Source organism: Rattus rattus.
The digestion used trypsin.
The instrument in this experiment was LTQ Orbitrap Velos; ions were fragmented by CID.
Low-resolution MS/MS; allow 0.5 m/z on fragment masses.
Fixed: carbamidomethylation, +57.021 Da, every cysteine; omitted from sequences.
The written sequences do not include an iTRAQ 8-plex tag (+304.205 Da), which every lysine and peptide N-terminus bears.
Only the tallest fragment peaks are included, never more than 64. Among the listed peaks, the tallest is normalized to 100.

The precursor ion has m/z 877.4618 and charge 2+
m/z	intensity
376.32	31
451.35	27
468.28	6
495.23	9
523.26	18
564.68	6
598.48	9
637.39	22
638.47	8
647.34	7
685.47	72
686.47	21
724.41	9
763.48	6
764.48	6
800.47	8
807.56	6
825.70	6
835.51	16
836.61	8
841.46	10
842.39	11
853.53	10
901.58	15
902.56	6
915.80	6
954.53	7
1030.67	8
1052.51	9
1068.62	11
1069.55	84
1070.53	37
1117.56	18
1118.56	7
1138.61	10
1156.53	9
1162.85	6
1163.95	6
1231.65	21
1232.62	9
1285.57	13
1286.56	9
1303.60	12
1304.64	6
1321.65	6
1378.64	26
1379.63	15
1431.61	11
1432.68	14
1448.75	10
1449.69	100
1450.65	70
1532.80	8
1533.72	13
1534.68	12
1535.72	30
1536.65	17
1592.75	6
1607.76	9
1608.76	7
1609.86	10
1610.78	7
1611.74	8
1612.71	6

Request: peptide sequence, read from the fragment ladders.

The precursor appears at m/z 877.4618 with charge 2+; its neutral mass is 1752.909 Da.

Start at 19.018 (water plus a proton) and follow the y series from the C-terminus:
y1 451.35: +432.33 = K(+304.21)
y2 598.48: +147.13 = F
y3 685.47: +86.99 = S
y4 800.47: +115.00 = D
y5 901.58: +101.11 = T
y6 1030.67: +129.09 = E
y7 1117.56: +86.89 = S
y8 1231.65: +114.09 = N
y9 1378.64: +146.99 = F
Mass difference, last y ion to MH+: 375.28 = A with the terminal +304.21

Stepping through the b ions from the N-terminus, beginning from a proton (1.007):
b1 376.32: +375.31 = A with the terminal +304.21
b2 523.26: +146.94 = F
b3 637.39: +114.13 = N
b4 724.41: +87.02 = S
b5 853.53: +129.12 = E
b6 954.53: +101.00 = T
b7 1069.55: +115.02 = D
b8 1156.53: +86.98 = S
b9 1303.60: +147.07 = F
Taking water and the last b ion from MH+ leaves 432.31 = K(+304.21)

The matching peptide is AFNSETDSFK; 1752.914 Da is its calculated mass.

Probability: 0.99
Peak annotations: b1 at 376.32, y1 at 451.35, a2 at 495.23, b2 at 523.26, y2 at 598.48, b3 at 637.39, b3+i at 638.47, y3 at 685.47, y3+i at 686.47, b4 at 724.41, y4 at 800.47, b5-18 at 835.51, b5-18+i at 836.61, b5 at 853.53, y5 at 901.58, y5+i at 902.56, b6 at 954.53, y6 at 1030.67, b7-17 at 1052.51, b7 at 1069.55, b7+i at 1070.53, y7 at 1117.56, y7+i at 1118.56, b8-18 at 1138.61, b8 at 1156.53, y8 at 1231.65, y8+i at 1232.62, b9-18 at 1285.57, b9 at 1303.60, b9+i at 1304.64, y9 at 1378.64, y9+i at 1379.63